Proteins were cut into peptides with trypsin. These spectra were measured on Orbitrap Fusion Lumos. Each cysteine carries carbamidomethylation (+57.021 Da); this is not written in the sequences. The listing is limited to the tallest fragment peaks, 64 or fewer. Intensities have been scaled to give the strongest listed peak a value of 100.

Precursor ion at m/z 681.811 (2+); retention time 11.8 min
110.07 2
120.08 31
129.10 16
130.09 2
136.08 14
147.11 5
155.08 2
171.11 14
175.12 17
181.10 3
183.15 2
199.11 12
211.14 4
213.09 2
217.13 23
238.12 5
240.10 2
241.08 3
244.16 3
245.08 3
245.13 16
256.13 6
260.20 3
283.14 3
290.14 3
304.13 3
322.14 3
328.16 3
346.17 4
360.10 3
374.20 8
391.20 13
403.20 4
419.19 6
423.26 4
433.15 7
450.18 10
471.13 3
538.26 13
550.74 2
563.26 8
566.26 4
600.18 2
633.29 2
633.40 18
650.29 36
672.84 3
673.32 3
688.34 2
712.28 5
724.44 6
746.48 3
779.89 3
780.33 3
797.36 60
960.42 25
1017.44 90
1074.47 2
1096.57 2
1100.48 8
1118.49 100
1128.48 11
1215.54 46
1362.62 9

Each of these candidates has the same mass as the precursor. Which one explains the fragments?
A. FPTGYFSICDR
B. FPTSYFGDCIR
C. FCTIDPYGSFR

Answer: A (FPTGYFSICDR).

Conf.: 99%
Fragment ions: {"y9": 1118.49, "y8": 1017.44, "y6": 797.36, "y10": 1215.54, "y5": 650.29, "imm F": 120.08, "y7": 960.42, "a2": 217.13, "y1": 175.12, "b2": 245.13, "imm Y": 136.08, "internal PT-CO": 171.11, "a5": 538.26, "internal PT": 199.11, "y3": 450.18, "p": 1362.62, "y9-H2O": 1100.48, "y4": 563.26, "y3-NH3": 433.15, "internal PTG": 256.13, "internal PTGY": 419.19, "internal PTG-H2O": 238.12, "b4": 403.20, "b5": 566.26, "b3": 346.17, "y2": 290.14, "internal TGY-H2O": 304.13, "y6-NH3": 780.33, "internal PT-H2O": 181.10, "internal TGY": 322.14, "b3-H2O": 328.16, "y9-H2O^2": 550.74}